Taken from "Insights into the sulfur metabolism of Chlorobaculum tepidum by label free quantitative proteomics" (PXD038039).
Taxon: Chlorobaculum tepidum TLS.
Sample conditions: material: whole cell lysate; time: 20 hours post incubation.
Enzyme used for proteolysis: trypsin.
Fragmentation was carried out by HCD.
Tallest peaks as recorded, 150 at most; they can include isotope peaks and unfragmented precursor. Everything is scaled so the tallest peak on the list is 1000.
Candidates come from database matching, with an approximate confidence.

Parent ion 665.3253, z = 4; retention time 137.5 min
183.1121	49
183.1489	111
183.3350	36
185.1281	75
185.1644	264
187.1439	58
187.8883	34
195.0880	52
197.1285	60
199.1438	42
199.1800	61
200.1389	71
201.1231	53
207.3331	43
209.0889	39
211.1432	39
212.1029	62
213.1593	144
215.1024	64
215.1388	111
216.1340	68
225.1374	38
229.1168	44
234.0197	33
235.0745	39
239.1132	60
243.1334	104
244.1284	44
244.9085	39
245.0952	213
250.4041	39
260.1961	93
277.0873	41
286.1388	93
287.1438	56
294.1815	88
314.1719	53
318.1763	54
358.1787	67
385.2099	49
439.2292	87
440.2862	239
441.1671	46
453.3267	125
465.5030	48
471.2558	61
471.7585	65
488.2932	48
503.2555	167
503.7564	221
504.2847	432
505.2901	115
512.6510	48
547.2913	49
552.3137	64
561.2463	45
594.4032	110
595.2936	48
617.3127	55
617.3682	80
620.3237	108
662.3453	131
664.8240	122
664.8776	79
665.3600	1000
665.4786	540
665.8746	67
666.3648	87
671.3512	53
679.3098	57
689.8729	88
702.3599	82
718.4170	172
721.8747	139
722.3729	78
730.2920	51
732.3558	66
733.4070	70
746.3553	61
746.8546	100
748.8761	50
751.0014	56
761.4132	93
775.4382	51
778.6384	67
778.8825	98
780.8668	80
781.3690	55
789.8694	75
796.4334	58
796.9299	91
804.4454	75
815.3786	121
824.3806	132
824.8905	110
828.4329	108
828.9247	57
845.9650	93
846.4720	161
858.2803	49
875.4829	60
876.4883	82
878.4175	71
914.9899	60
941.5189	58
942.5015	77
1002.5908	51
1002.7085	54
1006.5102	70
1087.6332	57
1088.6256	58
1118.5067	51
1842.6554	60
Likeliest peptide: KVTMQNLFHDGGYSSM[Oxidation]GATIPM[Oxidation]IK (probable)
Modified residues: oxidation on M16 and oxidation on M22
Calculated monoisotopic mass: 2657.2652 Da
Intensity explained: 18%
Bonds covered: 8 of 23
From protein: Enoyl-[acyl-carrier-protein] reductase [NADH] (fabI, Q8KFH6)
Position in protein: 246-269
Order not shown by the fragments: K1-N6, L7-Y13, S15-M16, G17-A18, P21-M22, I23-K24
Marked peaks: b(2)-NH3 = 211.1432; y(2) = 260.1961; y(4)-CH4SO = 440.2862; y(4) = 504.2847; y(4) 13C = 505.2901; y(5) = 617.3682; b(6) = 702.3599; y(6) = 718.4170; b(13)(2+) = 746.3553; b(13)(2+) 13C = 746.8546; b(14)-H2O(2+) = 780.8668; b(14)-H2O(2+) 13C = 781.3690; b(14)(2+) = 789.8694; b(15)-H2O(2+) = 824.3806; y(8) = 846.4720